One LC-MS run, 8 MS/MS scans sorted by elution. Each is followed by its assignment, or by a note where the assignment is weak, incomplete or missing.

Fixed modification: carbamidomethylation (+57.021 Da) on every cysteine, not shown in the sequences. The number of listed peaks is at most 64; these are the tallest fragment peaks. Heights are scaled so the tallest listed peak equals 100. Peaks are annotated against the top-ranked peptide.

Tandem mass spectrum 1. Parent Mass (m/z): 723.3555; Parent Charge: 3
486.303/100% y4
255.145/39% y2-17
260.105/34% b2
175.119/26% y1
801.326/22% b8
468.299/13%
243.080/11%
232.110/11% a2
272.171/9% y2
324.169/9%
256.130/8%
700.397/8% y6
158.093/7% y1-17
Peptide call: VCSQGGPDRPREEVDLTPR
Estimated probability: 90%
Backbone bonds with an ion: 6 of 18

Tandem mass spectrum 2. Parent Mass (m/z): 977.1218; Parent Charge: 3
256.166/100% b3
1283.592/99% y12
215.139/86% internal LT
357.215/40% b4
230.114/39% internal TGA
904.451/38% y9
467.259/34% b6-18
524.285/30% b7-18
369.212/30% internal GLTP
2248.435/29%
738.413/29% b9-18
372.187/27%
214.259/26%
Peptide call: AALTGAGLTPYAEEEGDYSESSGAEAARR
Estimated probability: 60%

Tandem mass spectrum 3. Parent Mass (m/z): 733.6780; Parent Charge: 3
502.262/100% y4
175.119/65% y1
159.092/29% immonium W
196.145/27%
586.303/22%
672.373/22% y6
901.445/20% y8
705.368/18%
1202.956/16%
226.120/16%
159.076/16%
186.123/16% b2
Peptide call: GKTVFYPM[+15.9949]GWDDNGLPTER
Estimated probability: 90%
Backbone bonds with an ion: 5 of 18

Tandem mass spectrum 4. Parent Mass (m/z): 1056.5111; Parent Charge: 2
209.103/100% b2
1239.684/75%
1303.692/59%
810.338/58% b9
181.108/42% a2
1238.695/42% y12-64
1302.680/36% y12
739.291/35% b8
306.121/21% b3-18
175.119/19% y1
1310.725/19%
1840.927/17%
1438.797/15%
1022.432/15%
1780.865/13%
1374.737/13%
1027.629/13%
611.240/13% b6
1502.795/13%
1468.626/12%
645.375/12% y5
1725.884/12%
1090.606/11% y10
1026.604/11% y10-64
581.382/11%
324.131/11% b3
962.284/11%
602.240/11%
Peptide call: HADGTEGAAPDGAFVAPM[+15.9949]LLR
Estimated probability: 90%
Backbone bonds with an ion: 8 of 20

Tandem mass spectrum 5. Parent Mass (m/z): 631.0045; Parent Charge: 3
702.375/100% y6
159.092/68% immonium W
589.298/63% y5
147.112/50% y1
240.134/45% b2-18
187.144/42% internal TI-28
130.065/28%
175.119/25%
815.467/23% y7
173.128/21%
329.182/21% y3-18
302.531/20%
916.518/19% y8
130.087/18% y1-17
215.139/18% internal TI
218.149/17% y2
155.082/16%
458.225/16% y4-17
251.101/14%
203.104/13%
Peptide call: EKLAWEFATILNQEAK
Estimated probability: 90%
Backbone bonds with an ion: 6 of 15

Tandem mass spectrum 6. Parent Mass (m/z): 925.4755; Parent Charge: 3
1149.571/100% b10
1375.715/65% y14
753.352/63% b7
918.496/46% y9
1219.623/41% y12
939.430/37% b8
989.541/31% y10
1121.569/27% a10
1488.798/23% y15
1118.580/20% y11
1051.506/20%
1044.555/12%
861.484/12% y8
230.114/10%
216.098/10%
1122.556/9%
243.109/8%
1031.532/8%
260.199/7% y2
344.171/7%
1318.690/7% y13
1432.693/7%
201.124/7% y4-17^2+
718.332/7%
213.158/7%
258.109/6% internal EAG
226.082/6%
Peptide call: [-17.0265]-QLAERGDWPLHLGVTEAGPAFQGTIK
Estimated probability: 90%
Backbone bonds with an ion: 12 of 25

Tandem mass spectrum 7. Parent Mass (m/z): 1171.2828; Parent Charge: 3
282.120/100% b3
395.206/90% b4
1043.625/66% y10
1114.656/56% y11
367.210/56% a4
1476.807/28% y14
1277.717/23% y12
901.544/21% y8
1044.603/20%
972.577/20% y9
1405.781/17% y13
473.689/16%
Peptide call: SHGLPPFLADEVGVDSGLMIAQYAAAGIVSELKR
Estimated probability: 90%
Backbone bonds with an ion: 9 of 33

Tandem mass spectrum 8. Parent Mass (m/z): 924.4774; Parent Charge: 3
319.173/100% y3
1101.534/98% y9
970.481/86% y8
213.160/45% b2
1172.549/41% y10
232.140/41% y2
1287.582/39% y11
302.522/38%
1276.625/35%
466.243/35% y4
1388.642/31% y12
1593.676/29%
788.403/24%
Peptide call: VIGETAPLLLTAGFTDAMNYNLFSGR
Estimated probability: 90%
Backbone bonds with an ion: 9 of 25

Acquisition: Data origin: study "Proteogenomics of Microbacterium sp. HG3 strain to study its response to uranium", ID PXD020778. Source organism: Microbacterium sp. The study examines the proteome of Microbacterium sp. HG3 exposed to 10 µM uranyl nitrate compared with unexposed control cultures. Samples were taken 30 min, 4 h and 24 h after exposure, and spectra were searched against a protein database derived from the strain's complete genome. Sample details: strain: HG3. Protease used: trypsin. Acquired on Q Exactive HF.